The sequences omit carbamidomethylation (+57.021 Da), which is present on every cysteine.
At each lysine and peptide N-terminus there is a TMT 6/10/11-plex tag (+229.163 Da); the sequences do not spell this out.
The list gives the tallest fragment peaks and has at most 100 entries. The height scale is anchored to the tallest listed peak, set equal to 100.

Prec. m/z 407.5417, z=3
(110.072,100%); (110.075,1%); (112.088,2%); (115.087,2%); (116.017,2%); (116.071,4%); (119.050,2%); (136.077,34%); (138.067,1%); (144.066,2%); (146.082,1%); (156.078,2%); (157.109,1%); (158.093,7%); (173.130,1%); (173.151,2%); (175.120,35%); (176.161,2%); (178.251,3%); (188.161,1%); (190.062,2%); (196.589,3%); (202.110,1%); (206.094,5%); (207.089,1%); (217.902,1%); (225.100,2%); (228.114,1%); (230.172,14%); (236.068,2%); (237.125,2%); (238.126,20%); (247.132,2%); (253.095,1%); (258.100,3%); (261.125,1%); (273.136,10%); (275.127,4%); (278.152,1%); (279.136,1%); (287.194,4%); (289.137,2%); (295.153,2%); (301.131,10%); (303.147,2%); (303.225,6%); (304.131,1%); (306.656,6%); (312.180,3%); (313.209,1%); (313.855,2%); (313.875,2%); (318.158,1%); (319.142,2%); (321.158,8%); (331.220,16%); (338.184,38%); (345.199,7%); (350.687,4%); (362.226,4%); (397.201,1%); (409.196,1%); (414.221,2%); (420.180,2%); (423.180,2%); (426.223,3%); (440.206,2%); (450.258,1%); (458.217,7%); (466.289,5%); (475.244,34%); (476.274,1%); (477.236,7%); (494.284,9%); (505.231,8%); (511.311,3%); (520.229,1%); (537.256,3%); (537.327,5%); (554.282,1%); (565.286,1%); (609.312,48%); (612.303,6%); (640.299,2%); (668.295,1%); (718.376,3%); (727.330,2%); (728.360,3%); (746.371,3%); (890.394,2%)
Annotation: 175.120 is y1+ +R, 338.184 is y2+ +Y, 475.244 is y3+ +H, 238.126 is y3++, 612.303 is y4+ +H, 306.656 is y4++, 727.330 is y5+ +D, 890.394 is y6+ +Y, 331.220 is b1+ +T, 494.284 is b2+ +Y, 609.312 is b3+ +D, 746.371 is b4+ +H, 157.109 is y1-H2O+, 158.093 is y1-NH3+, 321.158 is y2-NH3+, 458.217 is y3-NH3+, 476.274 is b2-H2O+, 728.360 is b4-H2O+, 303.225 is a1+, 466.289 is a2+, 718.376 is a4+, 225.100 is int DH-CO, 247.132 is int HH-CO, 253.095 is int DH, 273.136 is int HY-CO, 275.127 is int HH, 301.131 is int HY, 110.072 is immonium H, 112.088 is immonium R-NH3, 136.077 is immonium Y, 230.172 is cleaved tag
Sequence: TYDHHYR
Probability correct: 0.99
Elemental formula: C52[13C]4H78N15[15N]O15
Error: +7.8 ppm
Cleavages seen: 6 of 6
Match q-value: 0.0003
Source protein: Glycoside hydrolase family 18 (Dhaf_4489, B8FWJ2)
Protein positions: 531-537
Species: Desulfitobacterium hafniense
Precursor neutral mass: 1219.603 Da
Order taken from the database: none

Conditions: Sample from Desulfitobacterium hafniense DCB-2. The sample: strain: DCB-2; material: cells; extract: OFF-Gel peptide fraction; fraction: 10. Enzyme: trypsin. MS/MS on Orbitrap Fusion Lumos, fragmentation by HCD.